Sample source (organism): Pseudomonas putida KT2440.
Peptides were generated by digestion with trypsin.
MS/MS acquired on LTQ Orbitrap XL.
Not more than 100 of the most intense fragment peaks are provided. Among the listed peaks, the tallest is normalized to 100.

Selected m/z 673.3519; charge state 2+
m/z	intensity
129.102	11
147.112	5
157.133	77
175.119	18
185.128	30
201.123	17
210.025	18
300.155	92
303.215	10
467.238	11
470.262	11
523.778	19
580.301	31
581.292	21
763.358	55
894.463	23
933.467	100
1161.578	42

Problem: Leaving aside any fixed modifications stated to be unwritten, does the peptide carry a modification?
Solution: No, none.

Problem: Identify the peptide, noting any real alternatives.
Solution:
#1 AIDIGISEEDRK | very high

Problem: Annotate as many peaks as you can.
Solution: 129.102 [y1-H2O]; 147.112 [y1]; 157.133 [a2]; 185.128 [b2]; 201.123 [IS internal]; 300.155 [b3]; 303.215 [y2]; 467.238 [y8(2+)]; 470.262 [b5]; 523.778 [y9(2+)]; 581.292 [y10(2+)]; 763.358 [y6]; 933.467 [y8]; 1161.578 [y10]

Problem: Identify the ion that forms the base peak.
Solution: The ion observed at m/z 933.467 is y8. It represents the last 8 residues (GISEEDRK), charge 1+.

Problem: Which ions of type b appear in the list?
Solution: b2, b3 and b5.

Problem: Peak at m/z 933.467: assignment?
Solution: m/z 933.467 represents y8, namely the last 8 residues (GISEEDRK), charge 1+.